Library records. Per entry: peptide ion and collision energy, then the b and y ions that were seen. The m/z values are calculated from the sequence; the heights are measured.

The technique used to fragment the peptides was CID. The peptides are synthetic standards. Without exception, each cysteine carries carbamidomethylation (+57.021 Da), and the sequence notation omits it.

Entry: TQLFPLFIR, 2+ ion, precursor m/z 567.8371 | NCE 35
230.114 ... 48 b2+
288.203 ... 3 y2+
343.198 ... 36 b3+
435.271 ... 3 y3+
490.266 ... 45 b4+
517.313 ... 3 y8++
548.355 ... 2 y4+
645.408 ... 89 y5+
700.403 ... 4 b6+
792.477 ... 72 y6+
847.471 ... 2 b7+
905.561 ... 100 y7+
960.555 ... 3 b8+

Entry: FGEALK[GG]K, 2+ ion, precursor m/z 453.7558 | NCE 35
147.113 ... 12 y1+
205.097 ... 59 b2+
287.190 ... 1 y4++
334.140 ... 44 b3+
351.711 ... 6 y5++
380.222 ... 16 y6++
389.251 ... 65 y2+
405.177 ... 43 b4+
502.335 ... 84 y3+
518.261 ... 12 b5+
573.372 ... 100 y4+
702.414 ... 76 y5+
759.436 ... 65 y6+
760.399 ... 53 b6+

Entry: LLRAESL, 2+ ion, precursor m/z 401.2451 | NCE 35
132.102 ... 22 y1+
219.134 ... 74 y2+
227.175 ... 26 b2+
288.161 ... 9 y5++
335.698 ... 35 b6++
348.177 ... 4 y3+
383.277 ... 100 b3+
419.214 ... 13 y4+
454.314 ... 9 b4+
575.315 ... 74 y5+
583.356 ... 96 b5+
670.388 ... 96 b6+
688.399 ... 22 y6+

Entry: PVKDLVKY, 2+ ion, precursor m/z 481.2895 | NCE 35
182.081 ... 93 y1+
197.128 ... 18 b2+
220.629 ... 2 b4++
310.176 ... 22 y2+
325.223 ... 12 b3+
326.705 ... 1 b6++
383.229 ... 10 y6++
390.753 ... 100 b7++
409.245 ... 10 y3+
432.763 ... 6 y7++
440.250 ... 14 b4+
522.329 ... 10 y4+
553.334 ... 8 b5+
637.356 ... 13 y5+
652.403 ... 71 b6+
765.451 ... 49 y6+
780.498 ... 14 b7+
864.519 ... 6 y7+

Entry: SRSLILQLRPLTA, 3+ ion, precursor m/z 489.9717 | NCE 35
191.103 ... 5 y2+
279.174 ... 1 y5++
335.716 ... 15 y6++
399.745 ... 31 y7++
401.239 ... 30 y4+
444.257 ... 2 b4+
456.287 ... 23 y8++
534.338 ... 100 b9++
557.341 ... 33 y5+
639.406 ... 50 b11++
670.425 ... 28 y6+
689.930 ... 60 b12++
690.938 ... 64 y12++
798.483 ... 12 y7+

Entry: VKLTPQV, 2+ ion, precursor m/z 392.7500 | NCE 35
118.086 ... 4 y1+
228.171 ... 18 b2+
246.145 ... 3 y2+
270.181 ... 1 b5++
334.211 ... 34 b6++
341.255 ... 6 b3+
343.198 ... 100 y3+
442.302 ... 76 b4+
444.245 ... 10 y4+
539.355 ... 4 b5+
557.329 ... 22 y5+
667.414 ... 38 b6+
685.424 ... 4 y6+